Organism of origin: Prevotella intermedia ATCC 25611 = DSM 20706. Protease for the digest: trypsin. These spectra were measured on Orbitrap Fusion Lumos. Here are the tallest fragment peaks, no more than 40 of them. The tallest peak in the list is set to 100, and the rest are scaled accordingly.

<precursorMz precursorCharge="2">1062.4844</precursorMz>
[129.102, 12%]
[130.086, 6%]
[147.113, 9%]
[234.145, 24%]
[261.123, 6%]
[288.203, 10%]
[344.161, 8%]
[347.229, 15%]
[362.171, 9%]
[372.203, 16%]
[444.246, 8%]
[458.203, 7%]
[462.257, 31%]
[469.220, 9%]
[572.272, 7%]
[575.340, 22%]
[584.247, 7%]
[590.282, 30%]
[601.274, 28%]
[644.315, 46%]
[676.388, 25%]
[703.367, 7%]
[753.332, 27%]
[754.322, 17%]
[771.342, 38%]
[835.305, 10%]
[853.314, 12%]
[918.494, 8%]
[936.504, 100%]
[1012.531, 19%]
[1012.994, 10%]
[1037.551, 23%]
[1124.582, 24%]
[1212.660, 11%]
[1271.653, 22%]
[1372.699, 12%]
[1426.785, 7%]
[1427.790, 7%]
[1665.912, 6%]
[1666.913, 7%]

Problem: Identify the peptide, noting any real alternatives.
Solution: KGWNDC[Trioxidation]TFSTPYTLDLSK
Conf.: 90%

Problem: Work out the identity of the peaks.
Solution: 129.102 y1-H2O; 130.086 y1-NH3; 147.113 y1; 234.145 y2; 261.123 internal-PY; 344.161 internal-TPY-H2O; 347.229 y3; 362.171 internal-TPY; 372.203 b3; 444.246 y4-H2O; 462.257 y4; 469.220 b4-NH3; 575.340 y5; 584.247 b5-NH3; 590.282 internal-PYTLD; 601.274 b5; 676.388 y6; 703.367 internal-PYTLDL; 835.305 b7-H2O; 853.314 b7; 918.494 y8-H2O; 936.504 y8; 1037.551 y9; 1124.582 y10; 1271.653 y11; 1372.699 y12

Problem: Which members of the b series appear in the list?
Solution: b3, b5 and b7.

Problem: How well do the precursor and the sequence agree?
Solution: Calculated m/z: 1062.4831; error: +1.2 ppm.